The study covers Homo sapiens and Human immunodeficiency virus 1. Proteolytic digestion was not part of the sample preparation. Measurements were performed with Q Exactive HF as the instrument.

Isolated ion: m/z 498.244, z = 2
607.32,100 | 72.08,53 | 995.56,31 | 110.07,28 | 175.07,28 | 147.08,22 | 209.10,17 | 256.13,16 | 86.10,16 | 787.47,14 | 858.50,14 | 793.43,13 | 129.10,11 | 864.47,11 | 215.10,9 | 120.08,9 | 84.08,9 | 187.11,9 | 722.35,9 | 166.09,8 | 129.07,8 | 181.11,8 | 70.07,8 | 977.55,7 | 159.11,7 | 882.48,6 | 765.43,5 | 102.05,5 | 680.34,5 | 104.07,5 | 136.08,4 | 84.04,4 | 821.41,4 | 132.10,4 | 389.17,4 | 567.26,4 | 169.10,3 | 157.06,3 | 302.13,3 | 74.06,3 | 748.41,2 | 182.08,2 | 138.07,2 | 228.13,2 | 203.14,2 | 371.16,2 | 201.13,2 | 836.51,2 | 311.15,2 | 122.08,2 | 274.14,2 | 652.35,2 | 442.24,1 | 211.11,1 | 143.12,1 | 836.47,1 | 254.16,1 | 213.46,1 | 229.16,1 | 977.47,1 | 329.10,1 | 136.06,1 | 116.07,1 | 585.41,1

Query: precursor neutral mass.
Result 994.473 Da; calc: (m/z − 1.00728) × 2.

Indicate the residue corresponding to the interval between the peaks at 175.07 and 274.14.
Spacing 99.07 -> valine (V), residue mass 99.07.

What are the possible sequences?
SSVDPRSTF 99%

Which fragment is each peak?
y5+ 607.32 | immonium V 72.08 | b2+ 175.07 | a2+ 147.08 | b3-H2O+ 256.13 | int VD 215.10 | immonium F 120.08 | int SV 187.11 | y6+ 722.35 | y1+ 166.09 | immonium P 70.07 | int SV-CO 159.11 | y7+ 821.41 | b4+ 389.17 | int SV-H2O 169.10 | b2-H2O+ 157.06 | int SVD 302.13 | immonium T 74.06 | b4-H2O+ 371.16 | b3+ 274.14 | int PRST 442.24 | int PR 254.16
Probably co-isolated: HASDRIIAL (2+), giving y1+ 132.10 | y2+ 203.14 | b2+ 209.10 | b5+ 567.26 | y5+ 585.41 | b6+ 680.34 | y7+ 787.47 | b7+ 793.43 | y8+ 858.50 | b8+ 864.47